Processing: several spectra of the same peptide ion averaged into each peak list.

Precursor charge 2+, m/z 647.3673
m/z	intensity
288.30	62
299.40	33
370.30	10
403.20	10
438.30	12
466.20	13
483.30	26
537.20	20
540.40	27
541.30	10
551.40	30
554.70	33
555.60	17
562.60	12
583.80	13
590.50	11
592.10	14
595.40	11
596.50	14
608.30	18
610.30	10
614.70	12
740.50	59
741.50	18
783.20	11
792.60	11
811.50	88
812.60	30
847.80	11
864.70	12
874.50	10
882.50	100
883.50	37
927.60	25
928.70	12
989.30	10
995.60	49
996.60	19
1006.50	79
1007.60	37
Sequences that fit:
#1 NALLAALSHDLR (high, 99%)
Formula: C56H96N18O17 | Monoisotopic mass: 1292.7201 Da | Explained intensity: 72% | Bond coverage: 9 of 11 | Protein: Sensor protein KdpD (kdpD, P21865) | Taxon: Escherichia coli
Peak identities:
- 288.30: y2
- 299.40: b3
- 403.20: y3
- 483.30: b5
- 540.40: y4
- 541.30: y4 M+1
- 554.70: y10^2+
- 590.50: y11^2+
- 610.30: y5-NH3
- 740.50: y6
- 741.50: y6 M+1
- 811.50: y7
- 812.60: y7 M+1
- 874.50: b9-NH3
- 882.50: y8
- 883.50: y8 M+1
- 995.60: y9
- 996.60: y9 M+1
- 1006.50: b10
- 1007.60: b10 M+1

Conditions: Sample: Escherichia coli. Acquired with CID fragmentation. Fragment m/z values are accurate only to about 0.5.